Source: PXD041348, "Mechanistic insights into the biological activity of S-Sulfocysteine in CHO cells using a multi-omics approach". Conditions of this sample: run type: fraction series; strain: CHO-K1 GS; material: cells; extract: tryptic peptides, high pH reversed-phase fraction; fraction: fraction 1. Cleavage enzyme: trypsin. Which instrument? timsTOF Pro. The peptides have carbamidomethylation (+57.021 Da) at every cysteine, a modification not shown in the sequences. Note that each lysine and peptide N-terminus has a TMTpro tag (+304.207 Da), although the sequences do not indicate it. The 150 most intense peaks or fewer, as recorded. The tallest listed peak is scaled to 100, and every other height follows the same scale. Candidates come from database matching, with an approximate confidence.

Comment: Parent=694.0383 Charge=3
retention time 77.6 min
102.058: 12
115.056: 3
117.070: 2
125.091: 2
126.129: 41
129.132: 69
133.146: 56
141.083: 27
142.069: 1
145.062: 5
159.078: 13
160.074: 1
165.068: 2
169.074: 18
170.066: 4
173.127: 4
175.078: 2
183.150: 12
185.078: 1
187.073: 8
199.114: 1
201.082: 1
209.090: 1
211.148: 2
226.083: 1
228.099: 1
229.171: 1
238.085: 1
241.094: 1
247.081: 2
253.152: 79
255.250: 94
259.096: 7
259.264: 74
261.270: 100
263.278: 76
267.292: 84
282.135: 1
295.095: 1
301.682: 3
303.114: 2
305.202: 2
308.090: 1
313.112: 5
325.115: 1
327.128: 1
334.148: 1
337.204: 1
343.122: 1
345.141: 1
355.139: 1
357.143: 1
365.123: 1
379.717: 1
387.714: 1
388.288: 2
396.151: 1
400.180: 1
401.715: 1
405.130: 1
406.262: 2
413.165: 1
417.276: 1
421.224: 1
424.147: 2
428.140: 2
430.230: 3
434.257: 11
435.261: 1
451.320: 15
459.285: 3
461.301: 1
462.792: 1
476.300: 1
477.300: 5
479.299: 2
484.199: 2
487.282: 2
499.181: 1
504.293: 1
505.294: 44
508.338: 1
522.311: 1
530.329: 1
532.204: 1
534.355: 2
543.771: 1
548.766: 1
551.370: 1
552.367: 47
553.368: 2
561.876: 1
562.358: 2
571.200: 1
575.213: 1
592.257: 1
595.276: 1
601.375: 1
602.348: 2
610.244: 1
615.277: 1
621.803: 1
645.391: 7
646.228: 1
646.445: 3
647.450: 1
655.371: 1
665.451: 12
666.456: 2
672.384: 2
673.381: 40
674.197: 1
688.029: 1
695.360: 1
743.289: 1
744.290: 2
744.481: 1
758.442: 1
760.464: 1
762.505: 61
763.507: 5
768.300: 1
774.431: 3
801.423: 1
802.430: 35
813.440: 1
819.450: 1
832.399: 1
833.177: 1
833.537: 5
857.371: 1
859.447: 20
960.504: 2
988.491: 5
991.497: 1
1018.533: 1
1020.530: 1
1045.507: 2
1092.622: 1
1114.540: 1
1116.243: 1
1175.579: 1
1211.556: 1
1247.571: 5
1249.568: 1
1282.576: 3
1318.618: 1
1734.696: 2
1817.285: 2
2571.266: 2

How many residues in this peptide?
Its length is 15 residues.

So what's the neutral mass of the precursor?
Evaluating 3 × (m/z − 1.00728) gives 2079.093 Da.

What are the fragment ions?
129.132: reporter ion
762.505: y(4)
133.146: reporter ion
552.367: y(2)
505.294: b(2)
126.129: reporter ion
673.381: b(4)
802.430: b(5)
859.447: b(6)
451.320: y(1)
665.451: y(3)
434.257: b(1)
645.391: a(4)
477.300: a(2)
988.491: b(7)
833.537: y(5)
1247.571: b(10)
763.507: y(4) isotope
774.431: a(5)
406.262: a(1)
553.368: y(2) isotope
487.282: b(2)-H2O
666.456: y(3) isotope
602.348: b(3)
534.355: y(2)-H2O
1045.507: b(8)
655.371: b(4)-H2O
1114.540: b(9)-H2O
1318.618: b(11)
417.276: y(5)++
1092.622: y(8)
435.261: b(1) isotope

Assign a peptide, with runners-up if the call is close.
{"EAPAEGEGSDAPITK": "99%"}

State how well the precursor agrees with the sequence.
We calculate m/z 694.0400, so the error is -2.4 ppm.

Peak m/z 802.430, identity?
m/z 802.430 is due to b(5), that is, the first 5 residues (EAPAE), charge 1+.

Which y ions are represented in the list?
y1, y2, y3, y4, y5 and y8.

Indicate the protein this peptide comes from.
SH3 and PX domain-containing protein 2A (Sh3pxd2a, A0A8C2QLR4), residues 360 to 374; number of other genes with the same peptide: 1.